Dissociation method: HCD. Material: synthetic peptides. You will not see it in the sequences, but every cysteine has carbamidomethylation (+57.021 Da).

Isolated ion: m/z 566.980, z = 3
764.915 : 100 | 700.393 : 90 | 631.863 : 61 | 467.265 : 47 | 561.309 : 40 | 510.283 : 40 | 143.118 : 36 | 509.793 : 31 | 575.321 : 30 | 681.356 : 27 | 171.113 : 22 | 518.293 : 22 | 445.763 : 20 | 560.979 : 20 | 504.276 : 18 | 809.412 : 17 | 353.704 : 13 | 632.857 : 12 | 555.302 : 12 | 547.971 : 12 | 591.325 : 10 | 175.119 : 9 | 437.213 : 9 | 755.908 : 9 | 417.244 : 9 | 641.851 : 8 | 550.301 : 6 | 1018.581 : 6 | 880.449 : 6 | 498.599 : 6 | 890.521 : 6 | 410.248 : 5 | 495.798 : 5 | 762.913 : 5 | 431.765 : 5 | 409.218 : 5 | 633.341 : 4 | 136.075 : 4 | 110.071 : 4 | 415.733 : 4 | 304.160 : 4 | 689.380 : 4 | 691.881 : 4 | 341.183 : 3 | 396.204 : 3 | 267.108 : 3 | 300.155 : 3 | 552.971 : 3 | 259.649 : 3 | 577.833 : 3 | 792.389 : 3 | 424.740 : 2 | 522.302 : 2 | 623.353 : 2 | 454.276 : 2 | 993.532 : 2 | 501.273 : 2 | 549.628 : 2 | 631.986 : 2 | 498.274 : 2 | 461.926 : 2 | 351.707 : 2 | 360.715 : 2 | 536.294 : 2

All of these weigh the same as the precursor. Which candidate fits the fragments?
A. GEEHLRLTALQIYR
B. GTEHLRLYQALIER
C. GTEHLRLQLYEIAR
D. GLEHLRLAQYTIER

D, sequence GLEHLRLAQYTIER. Totals of matched b and y ions: 3 for A, 5 for B, 2 for C and 27 for D.

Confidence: 0.99
Explained peaks:
- y(12)++, 764.915
- y(11)++, 700.393
- y(10)++, 631.863
- y(11)+++, 467.265
- prec-NH3+++, 561.309
- y(12)+++, 510.283
- a(2), 143.118
- b(9)++, 509.793
- y(9)++, 575.321
- y(5), 681.356
- b(2), 171.113
- y(4), 518.293
- b(8)++, 445.763
- prec-H2O+++, 560.979
- y(6), 809.412
- b(6)++, 353.704
- y(13)+++, 547.971
- b(10)++, 591.325
- y(1), 175.119
- b(4), 437.213
- y(12)-H2O++, 755.908
- y(3), 417.244
- b(11)++, 641.851
- b(5), 550.301
- b(9), 1018.581
- y(7), 880.449
- b(8), 890.521
- b(7)++, 410.248
- b(13)++, 762.913
- a(4), 409.218
- b(11)-NH3++, 633.341
- immonium Y, 136.075
- immonium H, 110.071
- y(2), 304.160
- b(6)-NH3, 689.380
- y(11)-NH3++, 691.881
- y(5)++, 341.183
- y(6)-H2O++, 396.204
- int(EH), 267.108
- b(3), 300.155
- y(4)++, 259.649
- y(6)-NH3, 792.389
- a(5), 522.302
- y(10)-NH3++, 623.353
- y(8), 993.532
- int(EHLR), 536.294